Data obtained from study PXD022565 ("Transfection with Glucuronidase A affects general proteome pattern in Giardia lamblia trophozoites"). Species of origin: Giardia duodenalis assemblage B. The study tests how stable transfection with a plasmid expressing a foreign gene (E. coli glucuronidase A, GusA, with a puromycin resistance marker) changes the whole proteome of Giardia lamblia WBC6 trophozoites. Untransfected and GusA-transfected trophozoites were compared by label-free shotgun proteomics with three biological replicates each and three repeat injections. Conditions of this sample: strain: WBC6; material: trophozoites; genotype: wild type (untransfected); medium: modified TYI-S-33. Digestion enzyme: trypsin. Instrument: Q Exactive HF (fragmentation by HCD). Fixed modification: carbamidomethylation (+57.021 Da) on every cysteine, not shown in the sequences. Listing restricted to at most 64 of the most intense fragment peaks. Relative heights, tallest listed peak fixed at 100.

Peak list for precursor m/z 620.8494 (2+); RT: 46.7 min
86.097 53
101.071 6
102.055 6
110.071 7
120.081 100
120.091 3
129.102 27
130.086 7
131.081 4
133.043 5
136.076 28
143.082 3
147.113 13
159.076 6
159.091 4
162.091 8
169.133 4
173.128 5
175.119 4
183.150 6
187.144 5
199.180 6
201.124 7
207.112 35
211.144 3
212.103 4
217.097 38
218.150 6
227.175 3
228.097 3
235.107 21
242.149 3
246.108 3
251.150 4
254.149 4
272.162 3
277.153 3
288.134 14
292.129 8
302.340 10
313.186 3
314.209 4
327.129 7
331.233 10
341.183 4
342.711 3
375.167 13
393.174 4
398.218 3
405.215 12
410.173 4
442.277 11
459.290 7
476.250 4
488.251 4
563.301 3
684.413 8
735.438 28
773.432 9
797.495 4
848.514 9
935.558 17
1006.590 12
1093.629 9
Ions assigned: 120.081 (F immonium), 86.097 (L/I immonium), 217.097 (b2-18), 207.112 (a2), 735.438 (y6), 136.076 (Y immonium), 129.102 (y1-18), 235.107 (b2), 935.558 (y8), 288.134 (b3-18), 147.113 (y1), 375.167 (b4-18), 405.215 (int IYQ), 1006.590 (y9), 331.233 (y3), 1093.629 (y10), 848.514 (y7), 292.129 (int YQ), 130.086 (y1-17), 459.290 (y4), 201.124 (y2-17), 218.150 (y2), 199.180 (int II-28), 159.076 (int SA), 101.071 (Q immonium), 314.209 (y3-17), 393.174 (b4), 131.081 (int SA-28), 254.149 (int ASI-18), 488.251 (b5-18), 476.250 (int YQLA), 277.153 (int IY), 228.097 (int SAS-18), 313.186 (int QLA), 246.108 (int SAS), 242.149 (int QL), 272.162 (int ASI), 227.175 (int II)
Possible identities: {"FSASIIYQLAK": 0.99}
Molecular formula: C59H93N13O16; Calculated mass: 1239.6863 Da; Intensity explained: 79%; Cleavages seen: 9 of 10; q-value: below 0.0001; Observed mass: 1239.684 Da; Residues the ladder does not order: I6-Y7